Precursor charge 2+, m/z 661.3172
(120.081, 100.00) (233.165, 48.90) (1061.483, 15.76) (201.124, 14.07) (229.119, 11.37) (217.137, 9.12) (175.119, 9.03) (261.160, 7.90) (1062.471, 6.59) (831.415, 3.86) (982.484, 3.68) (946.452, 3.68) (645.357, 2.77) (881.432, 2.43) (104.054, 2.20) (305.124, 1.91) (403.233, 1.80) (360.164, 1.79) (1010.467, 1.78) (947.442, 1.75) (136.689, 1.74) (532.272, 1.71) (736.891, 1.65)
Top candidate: FLDDADELLS[Formyl]R
Confidence in the match: 85%
Alternative assignments: none
Matched intensity: 86%
Backbone bonds with an ion: 6 of 10
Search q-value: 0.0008
Protein match: Biotin carboxylase (SMACR_09567, A0A8S8ZG96)
Location: 1190-1200
Protein's organism: Sordaria macrospora
Annotated peaks: y1 175.119, y3 403.233, y5 645.357, y7 831.415, y8 946.452, y9 1061.483, b2 261.160, a2 233.165, internal LD-28 201.124, internal LD 229.119, imm(F) 120.081

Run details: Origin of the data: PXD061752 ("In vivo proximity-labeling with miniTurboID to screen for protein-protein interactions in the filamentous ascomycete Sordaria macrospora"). Species sampled: Sordaria macrospora. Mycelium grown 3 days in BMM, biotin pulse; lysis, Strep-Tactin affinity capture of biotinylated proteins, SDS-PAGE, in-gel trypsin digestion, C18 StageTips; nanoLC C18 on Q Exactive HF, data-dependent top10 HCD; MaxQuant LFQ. Conditions of this sample: material: mycelium, biotin affinity-enriched proteins; medium: Biomalt maize medium. Proteins were proteolysed with trypsin. MS/MS acquired on Q Exactive HF. The peak lists were processed by MaxQuant, which moves fragments of known charge to their 1+ m/z.